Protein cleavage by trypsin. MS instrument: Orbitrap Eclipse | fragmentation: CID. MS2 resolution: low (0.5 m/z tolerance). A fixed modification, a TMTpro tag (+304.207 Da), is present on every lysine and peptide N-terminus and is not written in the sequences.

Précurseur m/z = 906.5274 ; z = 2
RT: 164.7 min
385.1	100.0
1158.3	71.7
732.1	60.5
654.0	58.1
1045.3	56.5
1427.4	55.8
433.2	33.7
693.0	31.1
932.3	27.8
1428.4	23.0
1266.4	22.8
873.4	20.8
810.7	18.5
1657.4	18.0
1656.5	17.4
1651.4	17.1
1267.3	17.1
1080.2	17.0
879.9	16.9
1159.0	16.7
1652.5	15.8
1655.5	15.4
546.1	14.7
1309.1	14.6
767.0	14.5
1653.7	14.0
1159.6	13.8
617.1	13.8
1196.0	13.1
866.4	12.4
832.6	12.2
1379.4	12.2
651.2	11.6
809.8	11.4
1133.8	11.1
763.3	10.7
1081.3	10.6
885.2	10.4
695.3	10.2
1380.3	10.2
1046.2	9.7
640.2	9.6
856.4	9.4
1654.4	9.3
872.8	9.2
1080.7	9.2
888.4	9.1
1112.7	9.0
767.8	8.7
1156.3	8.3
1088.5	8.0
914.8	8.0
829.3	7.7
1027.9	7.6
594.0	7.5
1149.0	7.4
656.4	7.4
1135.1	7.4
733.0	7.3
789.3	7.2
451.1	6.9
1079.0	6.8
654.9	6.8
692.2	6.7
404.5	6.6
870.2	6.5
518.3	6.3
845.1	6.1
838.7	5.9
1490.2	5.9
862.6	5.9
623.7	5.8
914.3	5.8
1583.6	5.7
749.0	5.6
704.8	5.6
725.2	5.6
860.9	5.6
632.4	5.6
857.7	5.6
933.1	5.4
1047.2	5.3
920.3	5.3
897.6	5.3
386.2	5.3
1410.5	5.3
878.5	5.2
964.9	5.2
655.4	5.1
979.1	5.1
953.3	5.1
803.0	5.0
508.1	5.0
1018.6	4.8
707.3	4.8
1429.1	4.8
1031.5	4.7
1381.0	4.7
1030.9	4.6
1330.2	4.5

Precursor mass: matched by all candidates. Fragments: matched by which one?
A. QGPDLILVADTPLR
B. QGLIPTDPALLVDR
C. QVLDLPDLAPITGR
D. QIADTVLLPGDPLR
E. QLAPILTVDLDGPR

It's D: QIADTVLLPGDPLR. Ion matches (b and y): 5 for A, 3 for B, 3 for C, 16 for D and 8 for E.

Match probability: 0.99
Peak labels: 385.1 -> y3, 654.0 -> y6, 767.0 -> y7, 1080.2 -> y10, 1266.4 -> y12, 1379.4 -> y13, 433.2 -> b1, 546.1 -> b2, 617.1 -> b3, 732.1 -> b4, 932.3 -> b6, 1045.3 -> b7, 1158.3 -> b8, 1427.4 -> b11, 749.0 -> y7-18, 914.3 -> b6-18, 1410.5 -> b11-17, 518.3 -> a2, 386.2 -> y3 iso1, 654.9 -> y6 iso1, 733.0 -> b4 iso1, 767.8 -> y7 iso1, 933.1 -> b6 iso1, 1046.2 -> b7 iso1, 1267.3 -> y12 iso1, 1380.3 -> y13 iso1, 1428.4 -> b11 iso1